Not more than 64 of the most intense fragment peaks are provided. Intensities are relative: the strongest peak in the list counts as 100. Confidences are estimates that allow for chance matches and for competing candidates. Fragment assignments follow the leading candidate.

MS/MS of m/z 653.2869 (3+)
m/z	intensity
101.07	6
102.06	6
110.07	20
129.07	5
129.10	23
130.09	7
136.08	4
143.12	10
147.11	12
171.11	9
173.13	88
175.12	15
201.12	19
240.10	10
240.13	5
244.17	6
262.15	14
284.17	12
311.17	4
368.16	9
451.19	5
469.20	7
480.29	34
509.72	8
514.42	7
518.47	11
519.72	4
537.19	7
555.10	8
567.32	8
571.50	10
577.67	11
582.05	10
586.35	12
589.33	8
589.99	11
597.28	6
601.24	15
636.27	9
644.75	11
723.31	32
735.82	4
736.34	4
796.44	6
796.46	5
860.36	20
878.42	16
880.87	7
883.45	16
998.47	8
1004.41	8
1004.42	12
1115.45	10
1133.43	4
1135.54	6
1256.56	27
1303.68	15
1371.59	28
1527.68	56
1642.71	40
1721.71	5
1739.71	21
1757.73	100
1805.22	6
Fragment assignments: y15 = 1757.73, a2 = 173.13, y13 = 1527.68, y14 = 1642.71, y11 = 1371.59, y10 = 1256.56, y15-H2O = 1739.71, imm. H = 110.07, b2 = 201.12, y7 = 883.45, y1 = 175.12, y2 = 262.15, y8 = 998.47, imm. Q = 101.07, imm. E = 102.06
First choice: SLDDGVDEEN(deam)RHQAESR
Chance of being right: 95%
Error: -1.1 ppm
Intensity explained: 49%
Cleavages seen: 9 of 16
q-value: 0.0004
Measured neutral mass: 1956.839 Da
Residues whose order the peaks leave open: S1-L2, G5-V6, R11-E15

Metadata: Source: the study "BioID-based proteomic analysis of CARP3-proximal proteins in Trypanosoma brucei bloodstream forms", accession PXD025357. Sample species: Trypanosoma brucei. Sample conditions: material: cells; time: bloodstream form. Digestion was done with trypsin. The experiment used Q Exactive as its mass spectrometer. Processing: isotope clusters collapsed and converted to charge 1; other peaks left as measured.